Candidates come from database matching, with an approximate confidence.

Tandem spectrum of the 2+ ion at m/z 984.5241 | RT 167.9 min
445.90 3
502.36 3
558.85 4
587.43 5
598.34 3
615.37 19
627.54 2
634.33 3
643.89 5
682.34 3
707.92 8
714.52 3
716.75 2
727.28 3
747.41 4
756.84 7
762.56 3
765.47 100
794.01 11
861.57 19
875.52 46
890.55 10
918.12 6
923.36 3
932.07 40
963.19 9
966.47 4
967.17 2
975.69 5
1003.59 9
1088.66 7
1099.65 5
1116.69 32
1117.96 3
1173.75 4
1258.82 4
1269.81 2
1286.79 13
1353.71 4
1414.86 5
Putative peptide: [TMT6plex]-RNDFQLIGIQDGYLS
Match confidence: 99%
Elemental formula: C85[13C]4H139N22[15N]O27 | Monoisotopic mass: 1967.0315 Da | Precursor mass error: +1.1 ppm | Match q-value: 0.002 | Residues whose order the peaks leave open: R1-D3
Labelled peaks: [(558.85, "b7++"), (587.43, "a3+"), (598.34, "b3-NH3+"), (615.37, "b3+"), (643.89, "b9++"), (682.34, "y6+"), (707.92, "b10++"), (762.56, "b4+"), (765.47, "b11++"), (794.01, "b12++"), (875.52, "b13++"), (890.55, "b5+"), (932.07, "b14++"), (1003.59, "b6+"), (1088.66, "a7+"), (1099.65, "b7-NH3+"), (1116.69, "b7+"), (1173.75, "b8+"), (1258.82, "a9+"), (1269.81, "b9-NH3+"), (1286.79, "b9+"), (1353.71, "y12+"), (1414.86, "b10+")]

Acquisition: This sample is of Homo sapiens origin. Recorded for this sample: run type: fraction series; strain: Jurkat; material: cells; health: T-cell acute lymphoblastic leukemia cell line; time: 4 hours; tmt channels: vehicle (DMSO) x3, ALV1 1 µM, ALV2 1 µM; fraction: 24. The sample was digested using trypsin. Which instrument and fragmentation? Orbitrap Fusion Lumos and CID. Fragments were measured at unit resolution, so match them within 0.5 m/z.